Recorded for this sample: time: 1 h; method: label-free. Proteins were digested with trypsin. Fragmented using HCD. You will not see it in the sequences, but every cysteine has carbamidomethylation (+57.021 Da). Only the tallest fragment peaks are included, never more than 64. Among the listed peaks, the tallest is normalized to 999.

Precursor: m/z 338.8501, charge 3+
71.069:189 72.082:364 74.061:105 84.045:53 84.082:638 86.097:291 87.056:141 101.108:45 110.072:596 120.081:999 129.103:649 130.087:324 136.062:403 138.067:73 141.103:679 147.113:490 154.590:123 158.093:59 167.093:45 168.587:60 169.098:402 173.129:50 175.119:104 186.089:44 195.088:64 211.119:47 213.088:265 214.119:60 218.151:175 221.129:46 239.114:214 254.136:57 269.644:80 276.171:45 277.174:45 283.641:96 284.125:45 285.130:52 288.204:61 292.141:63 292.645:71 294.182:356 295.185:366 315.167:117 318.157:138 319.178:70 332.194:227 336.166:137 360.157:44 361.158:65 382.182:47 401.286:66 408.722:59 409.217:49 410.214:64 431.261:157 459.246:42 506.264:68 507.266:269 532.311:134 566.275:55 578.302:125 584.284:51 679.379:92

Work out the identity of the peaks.
147.113 is y1 +K, 74.061 is y1 2+, 218.151 is y2 +A, 332.194 is y3 +N, 431.261 is y4 +V, 532.311 is y5 +T, 679.379 is y6 +F, 408.722 is y7 2+ +H, 459.246 is y8 2+ +T, 336.166 is b3 +PTH, 168.587 is b3 2+, 584.284 is b5 +FT, 292.645 is b5 2+, 129.103 is y1-H2O, 130.087 is y1-NH3, 315.167 is y3-NH3, 318.157 is b3-H2O, 566.275 is b5-H2O, 283.641 is b5-H2O 2+, 158.093 is internal NA-CO, 186.089 is internal NA, 211.119 is internal TH-CO, 214.119 is internal VN, 239.114 is internal TH, 72.082 is immonium V, 84.082 is immonium K-NH3, 87.056 is immonium N, 101.108 is immonium K, 110.072 is immonium H, 120.081 is immonium F

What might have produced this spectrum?
PTHFTVNAK
Match confidence: 0.99

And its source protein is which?
Filamin-A (FLNA, P21333), residues 892 to 900.

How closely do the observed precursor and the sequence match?
The theoretical value, m/z 338.8504, yields a relative error of -0.9 ppm.

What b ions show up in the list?
b3 and b5.